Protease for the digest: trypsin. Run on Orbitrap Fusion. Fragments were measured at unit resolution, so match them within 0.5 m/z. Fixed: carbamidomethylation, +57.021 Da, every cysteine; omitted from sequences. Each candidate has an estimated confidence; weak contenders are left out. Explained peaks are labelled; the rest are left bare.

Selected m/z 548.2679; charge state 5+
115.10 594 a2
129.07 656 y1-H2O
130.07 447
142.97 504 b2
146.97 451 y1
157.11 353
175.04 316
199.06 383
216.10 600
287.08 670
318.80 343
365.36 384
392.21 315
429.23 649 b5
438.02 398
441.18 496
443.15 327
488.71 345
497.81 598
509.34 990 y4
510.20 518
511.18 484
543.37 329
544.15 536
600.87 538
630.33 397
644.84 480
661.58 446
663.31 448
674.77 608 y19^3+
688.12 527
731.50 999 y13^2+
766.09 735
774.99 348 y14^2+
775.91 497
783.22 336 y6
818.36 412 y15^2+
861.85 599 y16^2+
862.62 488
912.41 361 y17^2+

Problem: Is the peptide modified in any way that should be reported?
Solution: No, none to report.

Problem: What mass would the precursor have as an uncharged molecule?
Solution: 2736.303 Da. Working: subtract the proton mass 1.00728 from the m/z, then multiply by 5.

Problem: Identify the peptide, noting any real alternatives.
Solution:
  AASQALSSPTTSSSSSSNTTTHHPHKK	99%

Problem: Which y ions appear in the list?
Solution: y1, y4, y6, y13, y14, y15, y16, y17 and y19.

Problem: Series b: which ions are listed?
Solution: b2 and b5.

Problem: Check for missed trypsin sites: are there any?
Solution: Yes, 1; the enzyme did not cut after K26.